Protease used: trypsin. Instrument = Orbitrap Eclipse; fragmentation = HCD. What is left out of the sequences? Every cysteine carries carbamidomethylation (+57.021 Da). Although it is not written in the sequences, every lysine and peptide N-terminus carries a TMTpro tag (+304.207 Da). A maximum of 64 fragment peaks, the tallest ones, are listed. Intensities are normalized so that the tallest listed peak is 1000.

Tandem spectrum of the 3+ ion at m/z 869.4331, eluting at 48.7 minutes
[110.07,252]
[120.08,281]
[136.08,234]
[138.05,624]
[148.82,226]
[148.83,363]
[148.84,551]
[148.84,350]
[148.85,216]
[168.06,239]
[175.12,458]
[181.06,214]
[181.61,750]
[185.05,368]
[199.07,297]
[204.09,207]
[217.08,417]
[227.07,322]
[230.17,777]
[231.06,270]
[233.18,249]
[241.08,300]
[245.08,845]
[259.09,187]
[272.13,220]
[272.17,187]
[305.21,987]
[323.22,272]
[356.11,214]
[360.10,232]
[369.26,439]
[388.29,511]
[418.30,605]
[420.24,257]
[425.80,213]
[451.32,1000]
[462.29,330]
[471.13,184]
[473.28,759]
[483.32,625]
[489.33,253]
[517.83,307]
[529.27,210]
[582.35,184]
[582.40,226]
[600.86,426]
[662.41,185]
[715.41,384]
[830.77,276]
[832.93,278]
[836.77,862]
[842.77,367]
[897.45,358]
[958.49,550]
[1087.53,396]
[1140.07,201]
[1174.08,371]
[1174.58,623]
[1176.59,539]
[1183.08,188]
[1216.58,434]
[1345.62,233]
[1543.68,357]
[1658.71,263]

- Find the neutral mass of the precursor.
  It is 2605.277 Da, since (m/z − 1.00728) × 3 gives that value.

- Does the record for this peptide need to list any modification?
  Yes. To be listed: phosphorylation on S4.

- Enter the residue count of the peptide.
  A total of 16 residues.

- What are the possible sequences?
  KIDS[Phospho]EEEENELEAINR, 99%

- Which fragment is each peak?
  y1+ +R = 175.12 | y4+ +AIN = 473.28 | y6+ +LE = 715.41 | y8+ +NE = 958.49 | y9+ +E = 1087.53 | y10+ +E = 1216.58 | y11+ +E = 1345.62 | b1++ +K = 369.26 | b2++ +I = 425.80 | b3++ +D = 483.32 | y2-NH3+ = 272.13 | y13-H3PO4+ = 1543.68 | y14-H3PO4+ = 1658.71 | b4-H3PO4++ = 517.83 | b5-H3PO4++ = 582.35 | b9-H3PO4++ = 832.93 | b10-H3PO4++ = 897.45 | prec-H3PO4+++ = 836.77 | cleaved tag = 305.21

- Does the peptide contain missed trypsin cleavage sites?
  1 (after K1).

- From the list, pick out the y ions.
  y1, y4, y6, y8, y9, y10 and y11.

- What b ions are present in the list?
  b1, b2 and b3.